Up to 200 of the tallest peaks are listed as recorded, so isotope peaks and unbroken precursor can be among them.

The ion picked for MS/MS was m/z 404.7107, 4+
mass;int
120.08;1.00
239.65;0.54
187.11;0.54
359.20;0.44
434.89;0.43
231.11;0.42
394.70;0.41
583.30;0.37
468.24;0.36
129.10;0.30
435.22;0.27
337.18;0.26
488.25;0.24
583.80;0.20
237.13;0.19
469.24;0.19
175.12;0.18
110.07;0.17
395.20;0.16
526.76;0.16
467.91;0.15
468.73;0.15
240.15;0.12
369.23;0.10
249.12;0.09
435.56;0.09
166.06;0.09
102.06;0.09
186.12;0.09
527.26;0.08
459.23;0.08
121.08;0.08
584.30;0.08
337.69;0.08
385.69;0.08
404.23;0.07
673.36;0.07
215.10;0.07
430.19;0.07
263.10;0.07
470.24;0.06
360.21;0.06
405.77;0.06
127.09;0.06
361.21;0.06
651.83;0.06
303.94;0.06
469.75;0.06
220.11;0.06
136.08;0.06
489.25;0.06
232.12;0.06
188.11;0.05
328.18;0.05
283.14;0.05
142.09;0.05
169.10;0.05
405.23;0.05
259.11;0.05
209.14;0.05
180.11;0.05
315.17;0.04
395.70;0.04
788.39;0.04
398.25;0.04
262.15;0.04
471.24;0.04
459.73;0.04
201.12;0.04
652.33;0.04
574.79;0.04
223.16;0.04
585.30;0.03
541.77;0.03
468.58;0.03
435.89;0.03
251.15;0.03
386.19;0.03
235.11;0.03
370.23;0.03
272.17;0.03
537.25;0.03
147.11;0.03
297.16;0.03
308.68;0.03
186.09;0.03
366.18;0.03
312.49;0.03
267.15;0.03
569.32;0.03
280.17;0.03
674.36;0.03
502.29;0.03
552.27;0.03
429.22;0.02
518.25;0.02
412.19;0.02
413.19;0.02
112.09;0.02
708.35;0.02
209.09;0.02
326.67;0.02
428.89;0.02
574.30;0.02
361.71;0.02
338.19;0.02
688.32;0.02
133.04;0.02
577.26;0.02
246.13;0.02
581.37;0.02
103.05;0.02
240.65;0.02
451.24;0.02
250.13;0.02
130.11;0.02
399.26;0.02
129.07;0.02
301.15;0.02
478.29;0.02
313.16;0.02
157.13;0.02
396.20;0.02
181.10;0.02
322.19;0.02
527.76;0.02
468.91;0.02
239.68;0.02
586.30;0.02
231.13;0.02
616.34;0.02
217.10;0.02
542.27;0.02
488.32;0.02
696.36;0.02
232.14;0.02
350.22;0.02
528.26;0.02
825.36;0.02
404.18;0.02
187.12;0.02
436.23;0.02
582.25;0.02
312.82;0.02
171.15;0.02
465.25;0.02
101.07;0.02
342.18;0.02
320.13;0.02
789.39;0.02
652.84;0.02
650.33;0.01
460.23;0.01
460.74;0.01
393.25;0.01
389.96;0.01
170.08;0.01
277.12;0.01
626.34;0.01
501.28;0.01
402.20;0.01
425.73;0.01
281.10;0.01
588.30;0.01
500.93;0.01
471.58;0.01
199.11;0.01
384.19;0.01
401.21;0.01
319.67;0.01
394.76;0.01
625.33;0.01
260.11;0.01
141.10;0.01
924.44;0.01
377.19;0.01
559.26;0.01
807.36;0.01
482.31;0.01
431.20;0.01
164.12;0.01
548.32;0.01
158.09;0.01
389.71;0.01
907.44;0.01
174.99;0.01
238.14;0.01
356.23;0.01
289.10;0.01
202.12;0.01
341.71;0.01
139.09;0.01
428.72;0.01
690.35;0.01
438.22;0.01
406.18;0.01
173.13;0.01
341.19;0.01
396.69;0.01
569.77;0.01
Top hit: DVVHIDSEKDFRR
Certainty: 0.99
Formula: C69H110N22O23
Precursor error: +1.4 ppm
Explained intensity: 44%
Backbone bonds with an ion: 10 of 12
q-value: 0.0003
Protein's organism: Mus musculus
Fragment assignments: 120.08 is immonium F, 239.65 is y3^2, 187.11 is a2, 434.89 is y10^3, 583.30 is y9^2, 435.22 is y10^3 iso1, 583.80 is y9^2 iso1, 237.13 is int. VH, 175.12 is y1, 110.07 is immonium H, 526.76 is y8^2, 467.91 is y11^3, 240.15 is y3^2 iso1, 435.56 is y10^3 iso2, 102.06 is immonium E, 527.26 is y8^2 iso1, 121.08 is immonium F iso1, 584.30 is y9^2 iso2, 215.10 is b2, 263.10 is int. DF, 651.83 is y10^2, 188.11 is a2 iso1, 209.14 is int. VH-CO, 652.33 is y10^2 iso1, 574.79 is y9-NH3^2, 223.16 is int. HI-CO, 435.89 is y10^3 iso3, 251.15 is int. HI, 235.11 is int. DF-CO, 297.16 is y4^2, 366.18 is int. HID, 518.25 is y8-NH3^2, 112.09 is immonium R-NH3, 574.30 is y9-H2O^2, 240.65 is y3^2 iso2, 478.29 is y3, 313.16 is y7^3, 527.76 is y8^2 iso2, 231.13 is y3-NH3^2, 350.22 is int. VHI, 528.26 is y8^2 iso3, 465.25 is int. VHID, 425.73 is y6^2, 500.93 is y12^3, 158.09 is y1-NH3, 238.14 is int. VH iso1, 569.77 is b10^2

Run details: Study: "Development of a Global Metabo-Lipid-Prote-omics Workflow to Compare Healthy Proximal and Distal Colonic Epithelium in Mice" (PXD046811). Organism of origin: Mus musculus. Sample details: genotype: wild type; health: healthy. The digestion used trypsin. MS2 spectra: HCD, acquired on Q Exactive HF-X.